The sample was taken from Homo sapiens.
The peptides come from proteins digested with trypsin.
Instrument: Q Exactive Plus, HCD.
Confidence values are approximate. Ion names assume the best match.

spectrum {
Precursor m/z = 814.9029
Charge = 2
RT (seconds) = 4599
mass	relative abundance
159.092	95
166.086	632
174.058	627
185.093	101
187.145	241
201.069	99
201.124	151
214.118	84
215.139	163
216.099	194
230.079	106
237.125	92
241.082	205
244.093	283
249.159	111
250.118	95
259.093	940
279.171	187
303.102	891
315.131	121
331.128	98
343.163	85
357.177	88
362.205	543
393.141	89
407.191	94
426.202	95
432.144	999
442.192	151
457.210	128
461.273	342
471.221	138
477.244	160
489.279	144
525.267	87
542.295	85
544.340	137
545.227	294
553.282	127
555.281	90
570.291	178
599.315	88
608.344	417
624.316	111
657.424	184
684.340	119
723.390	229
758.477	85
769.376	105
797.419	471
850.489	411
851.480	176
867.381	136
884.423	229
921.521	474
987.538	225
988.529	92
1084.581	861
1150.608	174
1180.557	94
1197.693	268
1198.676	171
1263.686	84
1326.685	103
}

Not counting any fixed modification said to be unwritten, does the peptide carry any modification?
Yes, it has acetylation on the N-terminus and a diglycine remnant of ubiquitin on K7.

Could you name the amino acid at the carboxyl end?
Lysine, written K.

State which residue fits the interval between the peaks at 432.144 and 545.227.
They sit 113.083 apart, and that matches leucine or isoleucine (L/I) (residue mass 113.084).

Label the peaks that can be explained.
y3 (362.205) | y4 (461.273) | y5 (608.344) | y6 (850.489) | y7 (921.521) | y8 (1084.581) | b1 (174.058) | b2 (303.102) | b3 (432.144) | b4 (545.227) | internal-SQ (216.099) | internal-EE-H2O (241.082) | internal-EE (259.093) | internal-YAK[GG] (477.244) | internal-YAK[GG]F (624.316)

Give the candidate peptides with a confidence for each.
  [Acetyl]-MEEIYAK[GG]FVSQK (confidence 99%)

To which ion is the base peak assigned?
At m/z 432.144 the ion is b3, which denotes the first 3 residues (MEE), charge 1+.

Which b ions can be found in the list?
b1, b2, b3 and b4.

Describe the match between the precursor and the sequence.
Using the theoretical m/z of 814.9031, one obtains an error of -0.2 ppm.